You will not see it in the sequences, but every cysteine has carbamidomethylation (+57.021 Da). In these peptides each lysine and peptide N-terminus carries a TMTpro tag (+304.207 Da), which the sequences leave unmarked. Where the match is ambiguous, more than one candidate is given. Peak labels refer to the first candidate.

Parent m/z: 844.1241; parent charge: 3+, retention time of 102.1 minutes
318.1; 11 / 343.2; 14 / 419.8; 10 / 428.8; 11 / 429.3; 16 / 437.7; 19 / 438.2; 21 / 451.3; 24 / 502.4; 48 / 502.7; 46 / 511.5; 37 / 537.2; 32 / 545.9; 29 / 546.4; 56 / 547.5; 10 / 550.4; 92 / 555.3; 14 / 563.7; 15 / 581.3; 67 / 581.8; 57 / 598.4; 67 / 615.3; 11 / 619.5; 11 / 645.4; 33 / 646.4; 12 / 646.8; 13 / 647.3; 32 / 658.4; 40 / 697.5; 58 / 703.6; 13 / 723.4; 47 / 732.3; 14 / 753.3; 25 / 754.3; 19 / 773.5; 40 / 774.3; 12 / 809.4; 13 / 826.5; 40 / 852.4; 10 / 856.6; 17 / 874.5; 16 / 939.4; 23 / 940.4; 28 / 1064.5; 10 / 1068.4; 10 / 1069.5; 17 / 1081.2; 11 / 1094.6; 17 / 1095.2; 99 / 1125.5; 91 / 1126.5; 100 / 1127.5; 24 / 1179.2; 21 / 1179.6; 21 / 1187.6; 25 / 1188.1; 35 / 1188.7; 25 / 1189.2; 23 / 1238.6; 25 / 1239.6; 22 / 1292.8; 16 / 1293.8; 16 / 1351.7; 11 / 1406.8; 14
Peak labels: y3 at 343.2; y5 at 537.2; y7 at 753.3; y8 at 852.4; y9 at 939.4; y10 at 1068.4; y11 at 1125.5; y11++ at 563.7; y12 at 1238.6; y13 at 1351.7; y13+++ at 451.3; b3 at 546.4; b4 at 645.4; b5 at 773.5; b6 at 874.5; b9 at 1179.6; b10 at 1292.8; b11++ at 703.6; b19++ at 1094.6; b6-H2O at 856.6; b3 13C at 547.5; b4 13C at 646.4; y12 13C at 1239.6; b10 13C at 1293.8
Suggested sequence: AGLVQTFSALLGESVTDGHPAR
Confidence: 99%
Modified residues: only the fixed ones
Elemental formula: C105[13C]7H181N29[15N]2O35
Bonds covered: 13 of 21
Protein: Transcriptional regulator, TetR family (KY5_2473, A0A291Q6Y8)
Protein positions: 91-112
Species: Streptomyces formicae
Order taken from the database: A1-L3, F7-A9, T16-D17, G18-H19, P20-R22

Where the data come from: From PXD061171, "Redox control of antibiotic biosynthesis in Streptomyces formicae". The origin of the sample is Streptomyces formicae. Conditions of this sample: material: whole-cell biomass; medium: SFM agar; time: 5 days growth. For digestion, trypsin was used. These are CID spectra acquired on Orbitrap Eclipse. Expect fragment mass errors of up to 0.5 m/z.